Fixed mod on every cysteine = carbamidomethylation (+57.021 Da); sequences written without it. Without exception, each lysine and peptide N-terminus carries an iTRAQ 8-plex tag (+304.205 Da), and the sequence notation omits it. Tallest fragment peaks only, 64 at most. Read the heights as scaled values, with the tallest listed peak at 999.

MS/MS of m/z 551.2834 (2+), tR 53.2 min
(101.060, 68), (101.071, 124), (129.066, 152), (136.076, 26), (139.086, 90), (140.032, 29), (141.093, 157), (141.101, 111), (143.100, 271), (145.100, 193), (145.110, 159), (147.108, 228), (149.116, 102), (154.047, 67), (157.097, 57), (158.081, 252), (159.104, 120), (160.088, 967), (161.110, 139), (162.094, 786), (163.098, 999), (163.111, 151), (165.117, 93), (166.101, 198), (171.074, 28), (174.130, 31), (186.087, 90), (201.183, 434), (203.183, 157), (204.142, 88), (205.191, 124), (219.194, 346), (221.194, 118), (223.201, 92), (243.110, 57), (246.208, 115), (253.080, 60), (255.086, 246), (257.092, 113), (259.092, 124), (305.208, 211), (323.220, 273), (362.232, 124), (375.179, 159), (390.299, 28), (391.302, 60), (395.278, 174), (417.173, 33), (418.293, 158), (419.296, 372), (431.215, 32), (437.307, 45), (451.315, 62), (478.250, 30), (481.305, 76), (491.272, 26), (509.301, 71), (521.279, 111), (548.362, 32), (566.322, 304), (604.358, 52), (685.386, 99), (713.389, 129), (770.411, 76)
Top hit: GFGFGQGAG
Est. probability: 50%
Neutral mass: 1100.552 Da
Ion assignments:
(101.060, 68) = ?, (101.071, 124) = immonium Q, (129.066, 152) = y2-H2O, (136.076, 26) = ?, (139.086, 90) = ?, (140.032, 29) = ?, (141.093, 157) = ?, (141.101, 111) = ?, (143.100, 271) = ?, (145.100, 193) = ?, (145.110, 159) = ?, (147.108, 228) = ?, (149.116, 102) = ?, (154.047, 67) = ?, (157.097, 57) = ?, (158.081, 252) = ?, (159.104, 120) = ?, (160.088, 967) = ?, (161.110, 139) = ?, (162.094, 786) = ?, (163.098, 999) = ?, (163.111, 151) = ?, (165.117, 93) = ?, (166.101, 198) = ?, (171.074, 28) = ?, (174.130, 31) = ?, (186.087, 90) = y3-H2O, (201.183, 434) = ?, (203.183, 157) = ?, (204.142, 88) = ?, (205.191, 124) = ?, (219.194, 346) = ?, (221.194, 118) = ?, (223.201, 92) = ?, (243.110, 57) = ?, (246.208, 115) = ?, (253.080, 60) = ?, (255.086, 246) = ?, (257.092, 113) = ?, (259.092, 124) = ?, (305.208, 211) = ?, (323.220, 273) = ?, (362.232, 124) = b1, (375.179, 159) = ?, (390.299, 28) = ?, (391.302, 60) = ?, (395.278, 174) = ?, (417.173, 33) = ?, (418.293, 158) = ?, (419.296, 372) = ?, (431.215, 32) = ?, (437.307, 45) = ?, (451.315, 62) = ?, (478.250, 30) = ?, (481.305, 76) = a2, (491.272, 26) = ?, (509.301, 71) = b2, (521.279, 111) = ?, (548.362, 32) = ?, (566.322, 304) = b3, (604.358, 52) = ?, (685.386, 99) = ?, (713.389, 129) = b4, (770.411, 76) = b5

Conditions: Sample from Homo sapiens. Recorded for this sample: material: uterosacral ligament connective tissue. The proteins underwent trypsin digestion. Recorded on Q Exactive.